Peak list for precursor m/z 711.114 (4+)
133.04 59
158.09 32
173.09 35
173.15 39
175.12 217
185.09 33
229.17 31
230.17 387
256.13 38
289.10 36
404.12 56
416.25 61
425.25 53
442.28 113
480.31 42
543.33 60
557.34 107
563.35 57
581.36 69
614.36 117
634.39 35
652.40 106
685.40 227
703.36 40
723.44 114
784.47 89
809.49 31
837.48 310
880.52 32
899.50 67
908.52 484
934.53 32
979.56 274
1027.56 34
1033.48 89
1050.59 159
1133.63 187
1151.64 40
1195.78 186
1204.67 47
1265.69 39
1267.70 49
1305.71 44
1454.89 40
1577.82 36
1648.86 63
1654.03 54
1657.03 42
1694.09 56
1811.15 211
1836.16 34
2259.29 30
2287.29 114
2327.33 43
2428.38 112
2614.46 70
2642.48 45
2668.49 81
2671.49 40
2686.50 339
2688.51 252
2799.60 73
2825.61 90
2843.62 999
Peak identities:
908.52  b7
230.17  intact tag
837.48  b6
979.56  b8
685.40  y7
175.12  y1
1133.63  b10-H2O
1050.59  b9
614.36  y6
723.44  b5
442.28  y4
652.40  b4
784.47  y8
581.36  b3
899.50  y9
543.33  y5
133.04  imm(C(cam))
563.35  b3-H2O
404.12  internal C(+57.02)QD
425.25  y4-NH3
1204.67  b11-H2O
1305.71  b12-H2O
480.31  b2
1151.64  b10
289.10  internal C(+57.02)Q
173.09  internal TA
634.39  b4-H2O
1027.56  y10
158.09  y1-NH3
880.52  a7
809.49  a6
Top candidate: (+229.16)-LHTAANAAATATETTC(+57.02)QDVAATPVAR - confident, 99%
Formula: C115[13C]4H198N35[15N]O42S
Calculated monoisotopic mass: 2840.4290 Da
Bonds covered: 17 of 25
Protein's organism: Homo sapiens
Measured neutral mass: 2840.427 Da
Cleavage: one end was not made by the enzyme

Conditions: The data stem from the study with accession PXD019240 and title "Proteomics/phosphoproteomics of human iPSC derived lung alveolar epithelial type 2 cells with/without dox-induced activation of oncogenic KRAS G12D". The sample was obtained from Homo sapiens. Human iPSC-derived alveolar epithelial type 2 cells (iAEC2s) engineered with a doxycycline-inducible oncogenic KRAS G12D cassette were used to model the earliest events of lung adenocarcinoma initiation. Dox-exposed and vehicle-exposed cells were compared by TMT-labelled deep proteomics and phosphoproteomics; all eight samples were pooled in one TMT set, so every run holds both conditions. Protein cleavage by trypsin. Mass spectrometer: Q Exactive HF-X. Fragment m/z values are singly charged equivalents where a charge could be assigned, and as recorded otherwise.